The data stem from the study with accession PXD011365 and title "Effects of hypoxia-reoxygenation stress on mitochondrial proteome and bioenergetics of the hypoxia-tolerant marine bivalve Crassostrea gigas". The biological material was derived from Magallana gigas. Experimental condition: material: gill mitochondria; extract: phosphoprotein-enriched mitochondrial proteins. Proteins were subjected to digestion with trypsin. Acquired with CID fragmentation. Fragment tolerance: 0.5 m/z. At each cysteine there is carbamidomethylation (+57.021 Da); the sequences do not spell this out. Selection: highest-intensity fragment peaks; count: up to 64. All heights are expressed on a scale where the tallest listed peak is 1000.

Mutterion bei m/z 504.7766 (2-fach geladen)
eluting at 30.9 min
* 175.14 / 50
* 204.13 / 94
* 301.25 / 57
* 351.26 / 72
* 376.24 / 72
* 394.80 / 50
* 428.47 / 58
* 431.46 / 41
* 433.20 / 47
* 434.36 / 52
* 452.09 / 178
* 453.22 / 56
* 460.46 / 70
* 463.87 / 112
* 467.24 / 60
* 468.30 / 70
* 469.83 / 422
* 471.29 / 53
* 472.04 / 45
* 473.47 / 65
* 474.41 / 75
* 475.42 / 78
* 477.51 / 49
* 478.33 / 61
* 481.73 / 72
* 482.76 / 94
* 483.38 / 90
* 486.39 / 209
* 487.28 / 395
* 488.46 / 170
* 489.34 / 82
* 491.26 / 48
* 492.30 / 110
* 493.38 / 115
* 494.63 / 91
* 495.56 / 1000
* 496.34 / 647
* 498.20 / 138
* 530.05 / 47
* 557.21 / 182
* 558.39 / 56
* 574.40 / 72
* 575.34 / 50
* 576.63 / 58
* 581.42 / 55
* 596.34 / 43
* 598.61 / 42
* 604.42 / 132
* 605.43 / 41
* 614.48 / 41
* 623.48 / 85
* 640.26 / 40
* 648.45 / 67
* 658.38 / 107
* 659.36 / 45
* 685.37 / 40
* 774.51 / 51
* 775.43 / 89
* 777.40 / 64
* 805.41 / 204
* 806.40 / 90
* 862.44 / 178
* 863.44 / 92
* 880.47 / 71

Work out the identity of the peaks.
204.13 (y2) | 351.26 (y3) | 581.42 (y5) | 376.24 (y7 2+) | 557.21 (b5) | 658.38 (b6) | 805.41 (b7) | 862.44 (b8) | 640.26 (b6-H2O) | 777.40 (a7) | 495.56 (prec-H2O 2+) | 558.39 (b5 M+1) | 659.36 (b6 M+1) | 806.40 (b7 M+1) | 863.44 (b8 M+1)

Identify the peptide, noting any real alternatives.
RTGIETFGK
Est. probability: 0.99
Could also be: none in contention

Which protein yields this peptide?
methenyltetrahydrofolate cyclohydrolase (A0A8W8IQG9), residues 181 to 189.

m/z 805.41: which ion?
The ion b7 accounts for m/z 805.41: the first 7 residues (RTGIETF), charge 1+.

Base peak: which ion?
m/z 495.56 = prec-H2O 2+; the whole peptide after loss of water.